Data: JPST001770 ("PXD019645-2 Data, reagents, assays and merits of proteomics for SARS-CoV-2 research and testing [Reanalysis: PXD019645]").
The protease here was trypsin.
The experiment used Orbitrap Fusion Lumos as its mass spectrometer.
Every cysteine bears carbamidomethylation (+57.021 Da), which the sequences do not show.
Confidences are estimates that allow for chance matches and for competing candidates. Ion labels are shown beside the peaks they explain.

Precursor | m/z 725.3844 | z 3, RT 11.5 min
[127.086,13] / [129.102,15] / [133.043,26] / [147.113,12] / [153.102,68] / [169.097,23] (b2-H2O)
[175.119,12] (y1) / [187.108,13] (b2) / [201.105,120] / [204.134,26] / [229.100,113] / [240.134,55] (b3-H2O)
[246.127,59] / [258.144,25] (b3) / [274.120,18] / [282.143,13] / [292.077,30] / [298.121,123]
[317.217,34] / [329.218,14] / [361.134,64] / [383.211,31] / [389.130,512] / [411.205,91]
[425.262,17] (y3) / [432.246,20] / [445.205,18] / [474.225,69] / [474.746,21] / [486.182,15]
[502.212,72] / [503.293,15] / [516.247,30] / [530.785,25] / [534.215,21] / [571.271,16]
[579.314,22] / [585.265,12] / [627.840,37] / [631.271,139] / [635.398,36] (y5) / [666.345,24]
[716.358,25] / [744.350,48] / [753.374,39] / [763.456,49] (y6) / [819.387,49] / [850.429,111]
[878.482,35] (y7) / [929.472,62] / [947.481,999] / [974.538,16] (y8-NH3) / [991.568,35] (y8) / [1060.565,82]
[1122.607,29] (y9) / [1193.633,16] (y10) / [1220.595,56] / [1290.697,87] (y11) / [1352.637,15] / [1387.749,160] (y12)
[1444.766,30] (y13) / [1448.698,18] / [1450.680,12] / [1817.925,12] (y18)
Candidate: VSAVSSAGAGPPAMLDQPIHIR
Est. probability: 0.99
Modifications: none; Molecular formula: C94H156N28O29S; Calculated monoisotopic mass: 2173.1314 Da; Error: -0.0 ppm; Intensity explained: 16%; Cleavages seen: 14 of 21; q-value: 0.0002; Measured neutral mass: 2173.131 Da; Stretches of unproven order: V1-S2, S5-A9, P18-I19, H20-I21